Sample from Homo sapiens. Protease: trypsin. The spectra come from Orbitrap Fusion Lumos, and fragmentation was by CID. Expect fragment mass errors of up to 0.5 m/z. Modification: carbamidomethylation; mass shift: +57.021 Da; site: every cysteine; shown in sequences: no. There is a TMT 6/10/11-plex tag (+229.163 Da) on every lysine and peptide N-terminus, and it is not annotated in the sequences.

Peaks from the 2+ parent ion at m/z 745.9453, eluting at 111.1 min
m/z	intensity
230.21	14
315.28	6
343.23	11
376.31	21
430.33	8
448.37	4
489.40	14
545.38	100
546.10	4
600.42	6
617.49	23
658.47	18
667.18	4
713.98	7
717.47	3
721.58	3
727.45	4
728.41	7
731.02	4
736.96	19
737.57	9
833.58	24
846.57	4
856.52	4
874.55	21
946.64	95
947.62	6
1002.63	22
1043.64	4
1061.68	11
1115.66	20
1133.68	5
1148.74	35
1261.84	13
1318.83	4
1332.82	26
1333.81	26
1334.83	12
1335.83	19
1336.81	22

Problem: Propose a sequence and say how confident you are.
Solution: {"LSDLSEQLK": "confident"}

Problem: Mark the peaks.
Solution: 315.28 is a1, 343.23 is b1, 376.31 is y1, 430.33 is b2, 489.40 is y2, 545.38 is b3, 600.42 is y3-NH3, 617.49 is y3, 658.47 is b4, 717.47 is a5, 727.45 is b5-H2O, 736.96 is parent-H2O 2+, 833.58 is y5, 846.57 is a6, 856.52 is b6-H2O, 874.55 is b6, 946.64 is y6, 947.62 is y6 iso1, 1002.63 is b7, 1043.64 is y7-H2O, 1061.68 is y7, 1115.66 is b8, 1148.74 is y8

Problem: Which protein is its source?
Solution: A-kinase anchor protein 9 (AKAP9, Q99996), residues 959 to 967.